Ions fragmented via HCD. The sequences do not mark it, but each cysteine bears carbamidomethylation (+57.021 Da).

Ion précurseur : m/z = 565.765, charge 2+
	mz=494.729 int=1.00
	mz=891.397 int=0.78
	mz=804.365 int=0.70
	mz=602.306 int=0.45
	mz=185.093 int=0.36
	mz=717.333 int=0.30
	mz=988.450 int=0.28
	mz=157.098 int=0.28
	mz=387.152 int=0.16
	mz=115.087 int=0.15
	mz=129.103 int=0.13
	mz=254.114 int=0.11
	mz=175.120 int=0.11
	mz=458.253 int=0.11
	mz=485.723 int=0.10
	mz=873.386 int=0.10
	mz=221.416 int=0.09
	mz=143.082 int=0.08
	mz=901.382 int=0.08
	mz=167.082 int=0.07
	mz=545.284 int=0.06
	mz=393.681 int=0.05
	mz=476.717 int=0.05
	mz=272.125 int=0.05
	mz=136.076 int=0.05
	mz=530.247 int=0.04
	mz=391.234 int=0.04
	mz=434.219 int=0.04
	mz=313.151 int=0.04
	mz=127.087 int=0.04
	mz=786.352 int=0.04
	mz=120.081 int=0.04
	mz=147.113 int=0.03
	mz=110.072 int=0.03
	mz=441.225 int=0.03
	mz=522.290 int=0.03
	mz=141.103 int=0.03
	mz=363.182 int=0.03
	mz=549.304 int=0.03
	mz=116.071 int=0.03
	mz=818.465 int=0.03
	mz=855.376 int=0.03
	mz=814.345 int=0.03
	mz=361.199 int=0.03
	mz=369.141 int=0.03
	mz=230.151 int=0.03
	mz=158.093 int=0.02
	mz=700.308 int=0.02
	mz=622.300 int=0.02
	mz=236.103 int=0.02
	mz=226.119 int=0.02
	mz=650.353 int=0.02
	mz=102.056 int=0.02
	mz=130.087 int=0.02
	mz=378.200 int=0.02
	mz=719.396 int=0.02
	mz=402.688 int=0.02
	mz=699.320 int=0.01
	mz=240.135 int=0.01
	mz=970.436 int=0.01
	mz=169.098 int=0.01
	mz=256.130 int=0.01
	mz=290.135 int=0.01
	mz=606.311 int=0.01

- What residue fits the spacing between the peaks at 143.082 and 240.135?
  The gap amounts to 97.053; the matching residue is proline (P) at residue mass 97.053.

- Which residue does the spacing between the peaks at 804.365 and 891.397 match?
  The gap equals 87.032 and corresponds to serine (S), which has a residue mass of 87.032.

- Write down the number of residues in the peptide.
  Its length is 11 residues.

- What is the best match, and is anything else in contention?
  AAPSSN[Deamidated]GSPWR (99%)

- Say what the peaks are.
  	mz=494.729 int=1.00 [y9++]
	mz=891.397 int=0.78 [y8]
	mz=804.365 int=0.70 [y7]
	mz=602.306 int=0.45 [y5]
	mz=185.093 int=0.36 [PS internal]
	mz=717.333 int=0.30 [y6]
	mz=988.450 int=0.28 [y9]
	mz=157.098 int=0.28 [PS-CO internal]
	mz=387.152 int=0.16 [PSSN[Deamidated] internal]
	mz=115.087 int=0.15 [a2]
	mz=129.103 int=0.13 [?]
	mz=254.114 int=0.11 [PSS-H2O internal]
	mz=175.120 int=0.11 [y1]
	mz=458.253 int=0.11 [y3]
	mz=485.723 int=0.10 [y9-H2O++]
	mz=873.386 int=0.10 [y8-H2O]
	mz=221.416 int=0.09 [?]
	mz=143.082 int=0.08 [b2]
	mz=901.382 int=0.08 [?]
	mz=167.082 int=0.07 [PS-H2O internal]
	mz=545.284 int=0.06 [y4]
	mz=393.681 int=0.05 [y7-H2O++]
	mz=476.717 int=0.05 [?]
	mz=272.125 int=0.05 [PSS internal]
	mz=136.076 int=0.05 [?]
	mz=530.247 int=0.04 [y10++]
	mz=391.234 int=0.04 [?]
	mz=434.219 int=0.04 [?]
	mz=313.151 int=0.04 [?]
	mz=127.087 int=0.04 [?]
	mz=786.352 int=0.04 [y7-H2O]
	mz=120.081 int=0.04 [?]
	mz=147.113 int=0.03 [?]
	mz=110.072 int=0.03 [?]
	mz=441.225 int=0.03 [y3-NH3]
	mz=522.290 int=0.03 [?]
	mz=141.103 int=0.03 [AP-CO internal]
	mz=363.182 int=0.03 [?]
	mz=549.304 int=0.03 [?]
	mz=116.071 int=0.03 [?]
	mz=818.465 int=0.03 [?]
	mz=855.376 int=0.03 [?]
	mz=814.345 int=0.03 [?]
	mz=361.199 int=0.03 [y2]
	mz=369.141 int=0.03 [?]
	mz=230.151 int=0.03 [?]
	mz=158.093 int=0.02 [y1-NH3]
	mz=700.308 int=0.02 [y6-NH3]
	mz=622.300 int=0.02 [?]
	mz=236.103 int=0.02 [?]
	mz=226.119 int=0.02 [?]
	mz=650.353 int=0.02 [?]
	mz=102.056 int=0.02 [?]
	mz=130.087 int=0.02 [?]
	mz=378.200 int=0.02 [?]
	mz=719.396 int=0.02 [?]
	mz=402.688 int=0.02 [y7++]
	mz=699.320 int=0.01 [y6-H2O]
	mz=240.135 int=0.01 [b3]
	mz=970.436 int=0.01 [y9-H2O]
	mz=169.098 int=0.01 [AP internal]
	mz=256.130 int=0.01 [APS internal]
	mz=290.135 int=0.01 [?]
	mz=606.311 int=0.01 [?]

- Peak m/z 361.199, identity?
  The peak at m/z 361.199 is assigned to y2, which represents the last 2 residues (WR), charge 1+.

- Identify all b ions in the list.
  b2 and b3.